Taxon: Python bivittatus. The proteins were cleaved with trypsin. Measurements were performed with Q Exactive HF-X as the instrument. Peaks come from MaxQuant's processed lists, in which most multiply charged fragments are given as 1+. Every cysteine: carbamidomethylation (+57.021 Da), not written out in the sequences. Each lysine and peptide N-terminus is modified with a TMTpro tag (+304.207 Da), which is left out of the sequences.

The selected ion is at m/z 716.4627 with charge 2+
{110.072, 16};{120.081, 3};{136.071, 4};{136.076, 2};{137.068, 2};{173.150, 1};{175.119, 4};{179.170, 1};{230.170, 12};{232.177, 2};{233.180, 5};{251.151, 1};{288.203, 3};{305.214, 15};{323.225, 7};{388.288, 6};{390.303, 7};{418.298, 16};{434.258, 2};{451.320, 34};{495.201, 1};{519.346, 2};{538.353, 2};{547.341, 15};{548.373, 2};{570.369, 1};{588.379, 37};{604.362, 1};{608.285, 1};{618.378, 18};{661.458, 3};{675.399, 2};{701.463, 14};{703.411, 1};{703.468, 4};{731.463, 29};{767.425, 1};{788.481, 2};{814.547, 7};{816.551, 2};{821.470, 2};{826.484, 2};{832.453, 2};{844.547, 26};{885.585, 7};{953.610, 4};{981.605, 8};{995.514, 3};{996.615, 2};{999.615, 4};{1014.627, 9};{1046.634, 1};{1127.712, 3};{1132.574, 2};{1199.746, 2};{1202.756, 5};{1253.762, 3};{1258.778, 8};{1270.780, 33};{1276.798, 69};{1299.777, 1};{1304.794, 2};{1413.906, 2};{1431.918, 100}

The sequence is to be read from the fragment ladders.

The 2+ precursor ion, m/z 716.4627, has neutral mass 1430.911 Da.

y series, C-terminal residue first, counted from water plus a proton (19.018):
y1 451.320: +432.302 = K(+304.21)
y2 588.379: +137.059 = H
y3 701.463: +113.084 = L/I
y4 814.547: +113.084 = L/I
y5 885.585: +71.038 = A
y6 1014.627: +129.042 = E
Subtract the last y ion from the whole peptide (MH+): 417.29 = L/I with the terminal +304.21

b-ion ladder, read starting at the N-terminus, from a single proton (1.007):
b1 418.298: +417.291 = L/I with the terminal +304.21
b2 547.341: +129.043 = E
b3 618.378: +71.037 = A
b4 731.463: +113.085 = L/I
b5 844.547: +113.084 = L/I
b6 981.605: +137.058 = H
Between the last b ion and the whole peptide (MH+ - H2O): 432.30 = K(+304.21)

The matched peptide reads IEALLHK and has a calculated mass of 1430.911 Da. The mass differences alone cannot distinguish L from I.

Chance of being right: 0.99
Fragment assignments: [(451.320, "y1"), (588.379, "y2"), (701.463, "y3"), (814.547, "y4"), (885.585, "y5"), (1014.627, "y6"), (418.298, "b1"), (547.341, "b2"), (618.378, "b3"), (731.463, "b4"), (844.547, "b5"), (981.605, "b6"), (570.369, "y2-H2O"), (996.615, "y6-H2O"), (390.303, "a1"), (519.346, "a2"), (703.468, "a4"), (816.551, "a5"), (953.610, "a6"), (1431.918, "p"), (251.151, "LH internal"), (110.072, "immonium H"), (305.214, "tag ion")]